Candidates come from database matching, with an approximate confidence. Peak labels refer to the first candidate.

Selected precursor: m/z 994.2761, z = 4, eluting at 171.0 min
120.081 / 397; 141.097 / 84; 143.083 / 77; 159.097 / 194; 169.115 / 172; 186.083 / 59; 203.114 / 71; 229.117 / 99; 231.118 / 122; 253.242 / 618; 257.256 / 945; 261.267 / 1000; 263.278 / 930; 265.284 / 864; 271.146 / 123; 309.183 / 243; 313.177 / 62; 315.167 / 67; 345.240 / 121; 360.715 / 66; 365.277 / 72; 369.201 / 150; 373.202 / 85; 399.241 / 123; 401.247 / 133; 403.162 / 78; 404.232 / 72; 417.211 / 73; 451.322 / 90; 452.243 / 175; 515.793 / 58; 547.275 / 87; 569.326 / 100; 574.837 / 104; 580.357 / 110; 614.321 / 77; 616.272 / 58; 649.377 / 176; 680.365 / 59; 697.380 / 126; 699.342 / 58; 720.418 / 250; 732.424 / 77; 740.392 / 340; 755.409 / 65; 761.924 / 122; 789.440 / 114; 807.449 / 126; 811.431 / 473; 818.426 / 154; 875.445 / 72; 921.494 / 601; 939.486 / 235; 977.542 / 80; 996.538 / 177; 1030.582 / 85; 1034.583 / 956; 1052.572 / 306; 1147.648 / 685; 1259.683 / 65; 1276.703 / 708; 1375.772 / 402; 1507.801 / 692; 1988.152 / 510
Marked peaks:
m/z 451.322: y1 +K(+304.21)
m/z 580.357: y2 +E
m/z 740.392: y3 +C(+57.02)
m/z 811.431: y4 +A
m/z 939.486: y5 +Q
m/z 1052.572: y6 +L
m/z 1507.801: y11
m/z 649.377: b4
m/z 720.418: b5 +A
m/z 807.449: b6 +S
m/z 921.494: b7 +N
m/z 1034.583: b8 +L
m/z 1147.648: b9 +I
m/z 1276.703: b10 +E
m/z 1375.772: b11 +V
m/z 789.440: b6-H2O
m/z 1259.683: b10-NH3
m/z 229.117: int EV
m/z 315.167: int SNL
m/z 569.326: int PGTTVL
m/z 120.081: imm(F)
Peptide call: (+304.21)-TATAASNLIEVFVDGQSVMVEPGTTVLQAC(+57.02)EK(+304.21), high
Monoisotopic mass: 3973.0674 Da
Mass error: +2.0 ppm
Share of listed intensity explained: 45%
Cleavages seen: 15 of 31
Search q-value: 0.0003
Taxon: Cricetulus griseus
Precursor neutral mass: 3973.075 Da

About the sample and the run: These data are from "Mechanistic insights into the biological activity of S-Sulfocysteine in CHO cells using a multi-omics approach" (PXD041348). Sampled organism(s): Cricetulus griseus. Conditions of this sample: run type: fraction series; strain: CHO-K1 GS; material: cells; extract: tryptic peptides, high pH reversed-phase fraction; fraction: fraction 3. Enzymatic digestion was performed using trypsin. Acquisition was done on timsTOF Pro.